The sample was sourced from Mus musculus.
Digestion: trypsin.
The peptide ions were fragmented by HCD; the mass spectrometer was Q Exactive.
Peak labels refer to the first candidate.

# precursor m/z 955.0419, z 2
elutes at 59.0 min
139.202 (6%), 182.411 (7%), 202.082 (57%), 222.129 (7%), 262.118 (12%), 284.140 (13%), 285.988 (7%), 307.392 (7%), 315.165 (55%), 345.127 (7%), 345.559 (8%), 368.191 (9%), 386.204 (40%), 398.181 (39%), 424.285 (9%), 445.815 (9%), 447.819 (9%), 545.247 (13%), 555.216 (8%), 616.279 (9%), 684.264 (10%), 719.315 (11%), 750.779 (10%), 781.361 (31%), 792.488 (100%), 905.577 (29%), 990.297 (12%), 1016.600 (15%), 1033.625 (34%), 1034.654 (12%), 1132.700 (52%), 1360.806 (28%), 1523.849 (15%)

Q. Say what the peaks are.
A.
y4+ 424.285
y8+ 792.488
y9+ +L 905.577
y10+ +Q 1033.625
y11+ +V 1132.700
y13+ +DI 1360.806
b2+ +SN 202.082
b3+ +L 315.165
b4+ +A 386.204
y10-NH3+ 1016.600
b4-H2O+ 368.191

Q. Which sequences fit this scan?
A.
  SNLAYDIVQLPTGLTGIK[+6.0201] [very strong]

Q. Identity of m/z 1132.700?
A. The peak at m/z 1132.700 belongs to y11+, i.e. the last 11 residues (VQLPTGLTGIK), charge 1+.

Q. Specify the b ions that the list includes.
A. b2, b3 and b4.

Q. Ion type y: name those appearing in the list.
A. y4, y8, y9, y10, y11 and y13.